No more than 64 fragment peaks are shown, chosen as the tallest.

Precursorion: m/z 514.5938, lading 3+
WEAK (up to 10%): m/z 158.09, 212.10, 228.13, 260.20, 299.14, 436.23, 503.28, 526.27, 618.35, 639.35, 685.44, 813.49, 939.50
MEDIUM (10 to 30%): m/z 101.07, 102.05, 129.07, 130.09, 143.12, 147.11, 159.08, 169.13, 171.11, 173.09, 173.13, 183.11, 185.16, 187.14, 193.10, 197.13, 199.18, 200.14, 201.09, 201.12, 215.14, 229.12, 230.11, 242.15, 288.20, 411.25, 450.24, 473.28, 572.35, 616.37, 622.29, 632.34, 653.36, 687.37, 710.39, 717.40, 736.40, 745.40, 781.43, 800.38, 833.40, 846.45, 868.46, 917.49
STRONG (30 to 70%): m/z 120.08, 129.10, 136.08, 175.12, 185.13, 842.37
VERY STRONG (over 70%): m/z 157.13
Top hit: GASSAASAASAAIDHVR (high)
Calculated mass: 1540.7594 Da | Precursor error: +0.1 ppm | Intensity explained: 14% | Backbone bonds with an ion: 9 of 16 | Order not shown by the fragments: G1-A2, S3-A8, H15-V16
Peak identities:
101.07 → a2+
129.07 → b2+
158.09 → y1-NH3+
175.12 → y1+
411.25 → y3+
526.27 → y4+
639.35 → y5+
710.39 → y6+
781.43 → y7+
868.46 → y8+
939.50 → y9+

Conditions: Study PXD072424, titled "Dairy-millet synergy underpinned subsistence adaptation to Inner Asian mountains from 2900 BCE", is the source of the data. Conditions of this sample: organism: Homo sapiens; material: dental calculus; extract: EDTA demineralization, FASP tryptic digest. Protein digestion was performed with trypsin. The measurements were made on Q Exactive HF.